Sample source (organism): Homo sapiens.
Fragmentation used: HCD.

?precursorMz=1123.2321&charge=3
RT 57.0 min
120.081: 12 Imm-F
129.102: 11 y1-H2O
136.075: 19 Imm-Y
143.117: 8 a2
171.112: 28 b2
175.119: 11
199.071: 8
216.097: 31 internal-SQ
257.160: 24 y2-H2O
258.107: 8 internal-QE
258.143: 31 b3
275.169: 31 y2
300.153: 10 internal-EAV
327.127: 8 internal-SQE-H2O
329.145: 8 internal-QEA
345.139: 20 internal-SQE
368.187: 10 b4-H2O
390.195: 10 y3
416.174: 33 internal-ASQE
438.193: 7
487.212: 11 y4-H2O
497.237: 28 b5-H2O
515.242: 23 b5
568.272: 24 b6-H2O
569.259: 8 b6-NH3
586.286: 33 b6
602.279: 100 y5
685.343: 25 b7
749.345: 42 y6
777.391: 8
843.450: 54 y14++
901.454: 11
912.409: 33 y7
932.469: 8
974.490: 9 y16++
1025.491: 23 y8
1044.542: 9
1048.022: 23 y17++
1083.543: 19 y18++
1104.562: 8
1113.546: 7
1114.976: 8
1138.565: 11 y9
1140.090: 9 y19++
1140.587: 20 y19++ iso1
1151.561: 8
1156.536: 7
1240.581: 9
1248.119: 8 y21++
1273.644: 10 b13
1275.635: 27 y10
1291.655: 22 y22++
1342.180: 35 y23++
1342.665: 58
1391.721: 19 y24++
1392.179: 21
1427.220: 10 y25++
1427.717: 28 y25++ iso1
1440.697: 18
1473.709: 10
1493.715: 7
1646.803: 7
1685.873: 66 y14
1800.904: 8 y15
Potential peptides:
- VASQEAVTSSELAFFDPSLLHLLYFPDDQK | 99%
PTMs: none
Calculated monoisotopic mass: 3366.6660 Da
Error: +2.5 ppm
Explained intensity: 82%
Source protein: GPI-anchor transamidase component PIGS (PIGS, Q96S52)
Protein positions: 489-518
Species: Homo sapiens
Order not fixed by the main ion series: V1-A2, Q4-E5, S10-E11, P17-L20, P26-D27, Q29-K30